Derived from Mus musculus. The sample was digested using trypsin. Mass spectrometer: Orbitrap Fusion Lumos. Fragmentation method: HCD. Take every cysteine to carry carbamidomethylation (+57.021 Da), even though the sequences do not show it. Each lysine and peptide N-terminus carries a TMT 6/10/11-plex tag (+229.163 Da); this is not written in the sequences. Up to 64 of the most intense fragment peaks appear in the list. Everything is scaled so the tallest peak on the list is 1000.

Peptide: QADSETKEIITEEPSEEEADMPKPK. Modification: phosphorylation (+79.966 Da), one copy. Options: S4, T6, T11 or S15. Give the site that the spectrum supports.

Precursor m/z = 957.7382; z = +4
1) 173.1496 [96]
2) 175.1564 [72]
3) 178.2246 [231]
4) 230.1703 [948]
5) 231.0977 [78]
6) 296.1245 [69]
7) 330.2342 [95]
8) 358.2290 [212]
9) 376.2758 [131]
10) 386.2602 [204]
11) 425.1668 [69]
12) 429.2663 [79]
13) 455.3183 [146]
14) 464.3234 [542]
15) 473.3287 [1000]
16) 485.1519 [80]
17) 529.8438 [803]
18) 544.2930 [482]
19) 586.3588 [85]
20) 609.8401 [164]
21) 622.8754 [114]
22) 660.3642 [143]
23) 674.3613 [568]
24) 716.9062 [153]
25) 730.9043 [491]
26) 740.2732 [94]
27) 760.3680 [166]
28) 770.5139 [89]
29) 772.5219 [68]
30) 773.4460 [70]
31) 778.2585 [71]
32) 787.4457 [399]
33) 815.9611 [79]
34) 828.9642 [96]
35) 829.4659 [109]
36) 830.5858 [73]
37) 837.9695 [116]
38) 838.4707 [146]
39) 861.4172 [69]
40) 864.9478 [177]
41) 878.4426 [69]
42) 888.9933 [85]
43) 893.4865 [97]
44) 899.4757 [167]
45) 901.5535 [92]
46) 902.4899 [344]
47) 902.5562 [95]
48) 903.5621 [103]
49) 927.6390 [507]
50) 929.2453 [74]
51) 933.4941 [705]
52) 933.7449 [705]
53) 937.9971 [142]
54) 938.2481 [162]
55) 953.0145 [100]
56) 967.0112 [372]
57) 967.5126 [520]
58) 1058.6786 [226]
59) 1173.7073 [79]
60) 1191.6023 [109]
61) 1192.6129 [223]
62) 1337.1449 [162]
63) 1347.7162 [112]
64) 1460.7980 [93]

Modification site S15, peptide QADSETKEIITEEPS[Phospho]EEEADMPKPK. For b11^2 at 837.9695, b12^2 at 902.4899 and b13^2 at 967.0112, S15 gives a match and placement on T11 gives none. A modification at S15 accounts for b8^2 at 674.3613, b9^2 at 730.9043 and b10^2 at 787.4457, whereas one at T6 does not. b8^2 at 674.3613, b9^2 at 730.9043 and b10^2 at 787.4457 can be explained by S15 but not by S4.

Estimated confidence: near certain
Peak annotations: 376.2758 -> y1, 473.3287 -> y2, 830.5858 -> y3, 927.6390 -> y4, 464.3234 -> y4^2, 1058.6786 -> y5, 529.8438 -> y5^2, 1173.7073 -> y6, 622.8754 -> y7^2, 358.2290 -> b1, 429.2663 -> b2, 544.2930 -> b3, 760.3680 -> b5, 861.4172 -> b6, 609.8401 -> b7^2, 1347.7162 -> b8, 674.3613 -> b8^2, 1460.7980 -> b9, 730.9043 -> b9^2, 787.4457 -> b10^2, 837.9695 -> b11^2, 902.4899 -> b12^2, 967.0112 -> b13^2, 455.3183 -> y2-H2O, 899.4757 -> y12-H3PO4^2, 828.9642 -> b11-H2O^2, 893.4865 -> b12-H2O^2, 330.2342 -> a1, 231.0977 -> internal ET, 586.3588 -> internal MPK, 230.1703 -> cleaved tag, 829.4659 -> b11-H2O^2 iso1, 838.4707 -> b11^2 iso1, 967.5126 -> b13^2 iso1